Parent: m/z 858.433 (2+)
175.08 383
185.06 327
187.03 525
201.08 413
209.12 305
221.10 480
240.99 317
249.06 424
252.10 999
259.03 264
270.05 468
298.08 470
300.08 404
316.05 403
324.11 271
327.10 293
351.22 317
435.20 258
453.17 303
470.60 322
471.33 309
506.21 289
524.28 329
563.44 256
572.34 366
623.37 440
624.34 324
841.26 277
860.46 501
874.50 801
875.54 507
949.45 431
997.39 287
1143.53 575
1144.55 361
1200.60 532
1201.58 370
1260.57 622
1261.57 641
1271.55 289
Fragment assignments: 187.03 = b2 | 252.10 = y2 | 298.08 = b3-H2O | 316.05 = b3 | 351.22 = y3 | 524.28 = y10^2 | 563.44 = y11-H2O^2 | 572.34 = y11^2 | 874.50 = y8 | 875.54 = y8 M+1 | 1143.53 = y11 | 1144.55 = y11 M+1 | 1200.60 = y12 | 1201.58 = y12 M+1 | 1271.55 = y13
Putative peptide: EGEEAGPGDPLLEAVPK[+8.0142] (confidence 99%)
Mods: a heavy SILAC label on K17 | Explained intensity: 43% | Bonds covered: 9 of 16 | Source protein: Hsp90 co-chaperone Cdc37 (CDC37, Q16543) | Position in protein: 353-369

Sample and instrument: Sample organism: Homo sapiens. The spectra were recorded on Orbitrap Fusion. Low-resolution MS/MS; allow 0.5 m/z on fragment masses.